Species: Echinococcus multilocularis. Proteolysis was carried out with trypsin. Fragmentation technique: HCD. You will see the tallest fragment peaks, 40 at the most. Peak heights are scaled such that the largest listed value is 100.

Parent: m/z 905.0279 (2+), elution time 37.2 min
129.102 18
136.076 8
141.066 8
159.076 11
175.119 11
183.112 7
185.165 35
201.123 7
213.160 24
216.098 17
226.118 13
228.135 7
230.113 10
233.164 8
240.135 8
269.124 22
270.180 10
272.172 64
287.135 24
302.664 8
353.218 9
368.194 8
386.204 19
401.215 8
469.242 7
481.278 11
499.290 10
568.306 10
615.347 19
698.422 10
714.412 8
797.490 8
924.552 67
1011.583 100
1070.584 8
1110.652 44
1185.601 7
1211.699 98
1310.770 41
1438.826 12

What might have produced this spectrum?
LVGTQVTVSPIVTIEPR
How sure: 99%
Competing matches: none

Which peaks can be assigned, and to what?
141.066 int GT-H2O, 159.076 int GT, 175.119 y1, 183.112 int VT-H2O, 185.165 a2, 201.123 int VT, 213.160 b2, 228.135 int QV, 230.113 int TQ, 269.124 int GTQ-H2O, 270.180 b3, 272.172 y2, 287.135 int GTQ, 353.218 b4-H2O, 386.204 int VGTQ, 401.215 y3, 481.278 b5-H2O, 499.290 b5, 615.347 y5, 714.412 y6, 924.552 y8, 1011.583 y9, 1110.652 y10, 1211.699 y11, 1310.770 y12, 1438.826 y13